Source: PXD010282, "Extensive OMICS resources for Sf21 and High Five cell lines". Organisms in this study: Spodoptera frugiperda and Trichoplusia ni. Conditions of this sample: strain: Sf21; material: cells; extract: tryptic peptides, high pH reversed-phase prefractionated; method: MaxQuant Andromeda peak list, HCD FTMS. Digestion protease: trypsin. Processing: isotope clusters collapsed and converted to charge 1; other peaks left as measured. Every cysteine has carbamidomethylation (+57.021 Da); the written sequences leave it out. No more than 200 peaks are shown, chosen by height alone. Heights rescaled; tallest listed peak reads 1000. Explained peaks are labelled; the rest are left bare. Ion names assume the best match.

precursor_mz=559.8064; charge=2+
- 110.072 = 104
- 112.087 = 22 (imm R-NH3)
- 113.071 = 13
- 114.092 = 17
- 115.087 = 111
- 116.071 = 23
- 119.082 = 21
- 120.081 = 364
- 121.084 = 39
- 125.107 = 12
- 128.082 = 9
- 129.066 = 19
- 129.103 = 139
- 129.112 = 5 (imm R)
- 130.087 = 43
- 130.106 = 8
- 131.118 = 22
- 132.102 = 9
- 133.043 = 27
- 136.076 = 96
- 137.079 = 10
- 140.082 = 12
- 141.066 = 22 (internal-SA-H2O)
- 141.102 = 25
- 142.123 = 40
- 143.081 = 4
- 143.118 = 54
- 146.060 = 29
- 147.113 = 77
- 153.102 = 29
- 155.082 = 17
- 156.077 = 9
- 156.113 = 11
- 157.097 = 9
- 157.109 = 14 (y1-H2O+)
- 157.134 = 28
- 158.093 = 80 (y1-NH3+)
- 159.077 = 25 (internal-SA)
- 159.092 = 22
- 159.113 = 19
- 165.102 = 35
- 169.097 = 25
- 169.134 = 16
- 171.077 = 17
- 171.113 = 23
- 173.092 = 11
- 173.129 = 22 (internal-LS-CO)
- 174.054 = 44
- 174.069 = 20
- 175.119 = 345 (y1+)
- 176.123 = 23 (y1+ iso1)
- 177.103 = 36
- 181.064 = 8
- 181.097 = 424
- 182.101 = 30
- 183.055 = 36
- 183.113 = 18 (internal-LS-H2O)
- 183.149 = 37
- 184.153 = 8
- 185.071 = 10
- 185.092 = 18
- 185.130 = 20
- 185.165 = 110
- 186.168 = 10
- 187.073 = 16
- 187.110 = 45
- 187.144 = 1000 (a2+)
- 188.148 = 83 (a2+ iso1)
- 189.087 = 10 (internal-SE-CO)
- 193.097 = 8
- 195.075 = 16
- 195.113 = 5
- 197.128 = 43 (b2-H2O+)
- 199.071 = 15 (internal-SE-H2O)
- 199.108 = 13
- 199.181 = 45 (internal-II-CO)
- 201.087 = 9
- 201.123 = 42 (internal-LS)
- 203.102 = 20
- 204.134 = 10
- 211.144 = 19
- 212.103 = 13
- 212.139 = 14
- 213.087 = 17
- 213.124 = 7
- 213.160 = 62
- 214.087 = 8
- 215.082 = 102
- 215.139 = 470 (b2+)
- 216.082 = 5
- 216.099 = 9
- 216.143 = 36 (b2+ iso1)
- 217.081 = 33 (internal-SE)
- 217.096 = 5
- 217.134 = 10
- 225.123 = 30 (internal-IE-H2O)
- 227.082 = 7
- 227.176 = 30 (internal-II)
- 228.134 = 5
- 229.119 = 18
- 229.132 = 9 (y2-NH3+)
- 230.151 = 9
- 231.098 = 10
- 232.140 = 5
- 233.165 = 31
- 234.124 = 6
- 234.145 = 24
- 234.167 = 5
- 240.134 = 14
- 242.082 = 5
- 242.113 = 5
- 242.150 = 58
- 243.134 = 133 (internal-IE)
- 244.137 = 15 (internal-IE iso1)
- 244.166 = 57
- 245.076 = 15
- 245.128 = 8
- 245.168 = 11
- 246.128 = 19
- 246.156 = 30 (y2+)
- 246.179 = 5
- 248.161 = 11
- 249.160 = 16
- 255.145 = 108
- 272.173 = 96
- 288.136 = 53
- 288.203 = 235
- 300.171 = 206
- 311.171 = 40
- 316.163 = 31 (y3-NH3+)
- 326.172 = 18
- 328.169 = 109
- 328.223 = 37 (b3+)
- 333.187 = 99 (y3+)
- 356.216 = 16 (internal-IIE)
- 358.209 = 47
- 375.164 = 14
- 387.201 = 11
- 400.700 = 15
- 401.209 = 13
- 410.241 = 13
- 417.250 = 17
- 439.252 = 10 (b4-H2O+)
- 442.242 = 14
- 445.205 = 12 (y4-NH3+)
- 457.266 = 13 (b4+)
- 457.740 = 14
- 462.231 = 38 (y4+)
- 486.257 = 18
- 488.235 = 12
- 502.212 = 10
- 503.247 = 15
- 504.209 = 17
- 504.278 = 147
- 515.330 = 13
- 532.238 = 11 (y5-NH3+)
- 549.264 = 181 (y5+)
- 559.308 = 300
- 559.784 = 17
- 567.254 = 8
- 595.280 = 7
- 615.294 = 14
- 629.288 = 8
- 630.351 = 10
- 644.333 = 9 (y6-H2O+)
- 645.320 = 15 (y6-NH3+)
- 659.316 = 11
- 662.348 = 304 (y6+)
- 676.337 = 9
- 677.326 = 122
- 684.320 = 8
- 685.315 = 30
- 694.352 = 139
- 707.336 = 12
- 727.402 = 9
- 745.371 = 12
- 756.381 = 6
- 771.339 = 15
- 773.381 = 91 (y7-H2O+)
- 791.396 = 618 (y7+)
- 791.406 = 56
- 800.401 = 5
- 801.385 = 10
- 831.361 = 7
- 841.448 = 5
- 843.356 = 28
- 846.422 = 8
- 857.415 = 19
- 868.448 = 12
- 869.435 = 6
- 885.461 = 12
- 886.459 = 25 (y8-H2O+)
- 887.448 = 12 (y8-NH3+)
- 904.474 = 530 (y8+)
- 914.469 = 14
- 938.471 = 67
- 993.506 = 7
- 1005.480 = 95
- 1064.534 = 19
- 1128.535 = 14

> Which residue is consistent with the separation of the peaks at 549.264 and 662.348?
Gap of 113.084 observed, consistent with residue mass 113.084 for leucine or isoleucine (L/I).

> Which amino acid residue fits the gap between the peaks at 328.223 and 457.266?
The distance between the peaks is 129.043, which fits the residue mass of glutamate (E), 129.043.

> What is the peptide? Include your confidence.
TIIELSESAR [0.99]

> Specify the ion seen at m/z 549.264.
m/z 549.264 is labelled y5+, which refers to the last 5 residues (SESAR), charge 1+.